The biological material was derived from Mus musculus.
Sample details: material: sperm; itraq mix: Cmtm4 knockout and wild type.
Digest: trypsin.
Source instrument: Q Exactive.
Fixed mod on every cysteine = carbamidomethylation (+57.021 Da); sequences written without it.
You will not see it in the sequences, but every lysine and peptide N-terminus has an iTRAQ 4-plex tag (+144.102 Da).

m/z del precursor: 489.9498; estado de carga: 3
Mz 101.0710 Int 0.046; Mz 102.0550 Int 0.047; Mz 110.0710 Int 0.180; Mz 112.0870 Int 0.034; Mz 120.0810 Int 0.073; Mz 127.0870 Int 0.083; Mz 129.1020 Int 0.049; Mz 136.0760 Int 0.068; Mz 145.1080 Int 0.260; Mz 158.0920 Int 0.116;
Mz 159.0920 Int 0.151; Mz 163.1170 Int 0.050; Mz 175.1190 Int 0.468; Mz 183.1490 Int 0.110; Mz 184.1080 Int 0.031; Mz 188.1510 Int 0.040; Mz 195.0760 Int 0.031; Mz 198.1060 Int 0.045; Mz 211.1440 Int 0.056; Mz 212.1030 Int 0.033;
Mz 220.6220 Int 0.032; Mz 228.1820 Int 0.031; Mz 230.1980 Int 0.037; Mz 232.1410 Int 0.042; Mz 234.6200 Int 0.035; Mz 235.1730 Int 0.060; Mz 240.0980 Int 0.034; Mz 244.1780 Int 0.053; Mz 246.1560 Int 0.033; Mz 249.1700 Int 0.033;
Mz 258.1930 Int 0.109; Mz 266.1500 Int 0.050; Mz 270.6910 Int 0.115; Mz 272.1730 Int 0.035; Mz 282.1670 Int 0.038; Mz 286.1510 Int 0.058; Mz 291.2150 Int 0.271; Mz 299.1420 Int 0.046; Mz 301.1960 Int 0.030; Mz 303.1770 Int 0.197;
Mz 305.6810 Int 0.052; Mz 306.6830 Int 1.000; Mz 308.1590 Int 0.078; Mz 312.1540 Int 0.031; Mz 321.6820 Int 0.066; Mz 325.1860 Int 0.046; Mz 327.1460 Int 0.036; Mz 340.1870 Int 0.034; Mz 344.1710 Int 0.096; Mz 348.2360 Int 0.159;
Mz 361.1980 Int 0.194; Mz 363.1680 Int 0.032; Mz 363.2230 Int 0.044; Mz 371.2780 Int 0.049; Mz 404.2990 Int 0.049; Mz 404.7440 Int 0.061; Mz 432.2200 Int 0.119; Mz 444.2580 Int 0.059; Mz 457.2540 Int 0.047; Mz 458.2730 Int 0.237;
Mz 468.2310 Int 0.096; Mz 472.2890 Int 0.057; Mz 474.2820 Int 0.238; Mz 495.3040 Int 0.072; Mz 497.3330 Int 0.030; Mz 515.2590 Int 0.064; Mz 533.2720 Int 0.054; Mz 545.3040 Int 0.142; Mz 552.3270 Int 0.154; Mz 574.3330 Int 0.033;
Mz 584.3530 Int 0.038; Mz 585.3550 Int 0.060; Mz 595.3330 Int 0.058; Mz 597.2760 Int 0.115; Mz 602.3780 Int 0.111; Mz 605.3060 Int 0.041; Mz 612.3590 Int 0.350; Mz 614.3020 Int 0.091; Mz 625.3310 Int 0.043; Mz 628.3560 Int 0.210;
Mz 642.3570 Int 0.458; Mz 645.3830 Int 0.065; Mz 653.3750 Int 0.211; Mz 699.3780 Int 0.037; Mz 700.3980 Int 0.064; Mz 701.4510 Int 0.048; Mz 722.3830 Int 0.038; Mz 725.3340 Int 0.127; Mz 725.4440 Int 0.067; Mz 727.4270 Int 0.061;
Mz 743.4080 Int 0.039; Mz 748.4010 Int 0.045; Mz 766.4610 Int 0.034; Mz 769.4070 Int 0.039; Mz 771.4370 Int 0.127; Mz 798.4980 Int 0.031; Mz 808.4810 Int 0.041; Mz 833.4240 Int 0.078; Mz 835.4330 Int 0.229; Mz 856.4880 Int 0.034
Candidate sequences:
  RPVDITPLEQR (confidence 99%)
Mods: only the fixed ones
Formula: C61[13C]3H110N19[15N]O19
Mass error: -3.5 ppm
Explained intensity: 40%
Cleavages seen: 8 of 10
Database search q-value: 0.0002
From protein: Coiled-coil domain-containing protein 90B, mitochondrial (Ccdc90b, Q8C3X2)
Protein positions: 47-57
Species: Mus musculus
Precursor neutral mass: 1466.828 Da
Order not shown by the fragments: R1-V3
Ion assignments:
ion	m/z
imm(Q)	101.0710
imm(E)	102.0550
imm(R-NH3)	112.0870
intact tag	145.1080
y_1-NH3	158.0920
y_1	175.1190
b_3++	249.1700
y_2-NH3	286.1510
y_2	303.1770
b_4++	306.6830
PVD internal	312.1540
y_5++	321.6820
PLE internal	340.1870
b_5++	363.2230
b_6-H2O++	404.7440
y_3	432.2200
b_3	497.3330
y_4	545.3040
b_9-H2O++	574.3330
b_4-NH3	595.3330
b_4	612.3590
y_5-NH3	625.3310
y_5	642.3570
b_5	725.4440
y_6	743.4080
b_6-H2O	808.4810
y_7	856.4880